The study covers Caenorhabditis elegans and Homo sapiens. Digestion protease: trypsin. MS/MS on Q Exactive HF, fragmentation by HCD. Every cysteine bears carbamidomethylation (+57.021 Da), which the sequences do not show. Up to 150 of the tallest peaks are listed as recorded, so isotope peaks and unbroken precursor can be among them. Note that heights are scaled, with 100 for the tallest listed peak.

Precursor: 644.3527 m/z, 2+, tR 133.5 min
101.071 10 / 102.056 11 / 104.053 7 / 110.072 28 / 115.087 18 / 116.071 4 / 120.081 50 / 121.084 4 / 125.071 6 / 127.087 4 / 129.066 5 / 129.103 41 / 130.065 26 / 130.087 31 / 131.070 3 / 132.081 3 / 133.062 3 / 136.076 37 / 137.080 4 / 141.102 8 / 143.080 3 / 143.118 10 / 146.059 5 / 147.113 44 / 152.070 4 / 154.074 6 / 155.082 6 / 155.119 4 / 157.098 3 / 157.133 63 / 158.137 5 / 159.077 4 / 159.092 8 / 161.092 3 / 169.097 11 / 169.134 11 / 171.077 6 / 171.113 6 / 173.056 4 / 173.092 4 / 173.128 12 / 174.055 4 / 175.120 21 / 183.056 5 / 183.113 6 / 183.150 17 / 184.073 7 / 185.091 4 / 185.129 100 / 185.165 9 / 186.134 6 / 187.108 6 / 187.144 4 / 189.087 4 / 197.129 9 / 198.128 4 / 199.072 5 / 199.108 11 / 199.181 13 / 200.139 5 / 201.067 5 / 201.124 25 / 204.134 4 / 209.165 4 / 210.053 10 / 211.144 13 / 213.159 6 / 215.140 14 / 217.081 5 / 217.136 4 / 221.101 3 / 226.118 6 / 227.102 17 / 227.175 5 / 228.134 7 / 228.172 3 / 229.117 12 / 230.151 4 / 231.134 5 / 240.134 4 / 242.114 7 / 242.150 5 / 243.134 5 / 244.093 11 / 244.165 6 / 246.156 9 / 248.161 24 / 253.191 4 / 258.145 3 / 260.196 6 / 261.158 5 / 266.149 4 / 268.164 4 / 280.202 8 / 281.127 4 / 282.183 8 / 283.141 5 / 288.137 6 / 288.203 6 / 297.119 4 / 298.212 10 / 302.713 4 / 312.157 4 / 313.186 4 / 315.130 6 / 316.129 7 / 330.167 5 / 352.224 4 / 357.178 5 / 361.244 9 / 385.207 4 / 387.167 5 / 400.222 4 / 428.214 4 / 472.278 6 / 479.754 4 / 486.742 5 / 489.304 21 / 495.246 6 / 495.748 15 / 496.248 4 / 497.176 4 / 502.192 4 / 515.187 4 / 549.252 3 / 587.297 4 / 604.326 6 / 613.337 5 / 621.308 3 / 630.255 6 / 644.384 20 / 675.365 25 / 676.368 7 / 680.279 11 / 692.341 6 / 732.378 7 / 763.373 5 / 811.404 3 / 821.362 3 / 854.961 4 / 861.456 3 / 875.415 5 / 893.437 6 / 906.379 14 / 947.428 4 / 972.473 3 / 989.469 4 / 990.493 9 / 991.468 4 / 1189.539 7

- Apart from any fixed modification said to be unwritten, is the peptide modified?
  Yes, the peptide is modified: dioxidation on W5.

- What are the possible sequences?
  1) ALLPW(diox)ADGAITK (probable)

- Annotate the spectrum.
  185.129 -> b2 | 157.133 -> a2 | 147.113 -> y1 | 129.103 -> y1-H2O | 130.087 -> y1-NH3 | 675.365 -> y7 | 248.161 -> y2 | 489.304 -> y5 | 495.748 -> y9^2 | 244.093 -> int. ADG | 298.212 -> b3 | 361.244 -> y3 | 990.493 -> y9 | 159.092 -> imm(W) | 280.202 -> b3-H2O | 676.368 -> y7 isotope | 472.278 -> y5-NH3 | 315.130 -> int. ADGA | 893.437 -> y8 | 604.326 -> y6 | 186.134 -> b2 isotope | 630.255 -> int. PW(diox)ADGA | 357.178 -> int. DGAI | 242.150 -> int. GAI | 486.742 -> y9-H2O^2 | 231.134 -> y2-NH3 | 158.137 -> a2 isotope | 387.167 -> int. PW(diox)A | 613.337 -> b5 | 502.192 -> int. PW(diox)AD | 496.248 -> y9^2 isotope | 230.151 -> y2-H2O | 972.473 -> y9-H2O

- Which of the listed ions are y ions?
  y1, y2, y3, y5, y6, y7, y8 and y9.

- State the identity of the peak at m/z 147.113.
  The signal at m/z 147.113 is annotated y1: the last residue (K), charge 1+.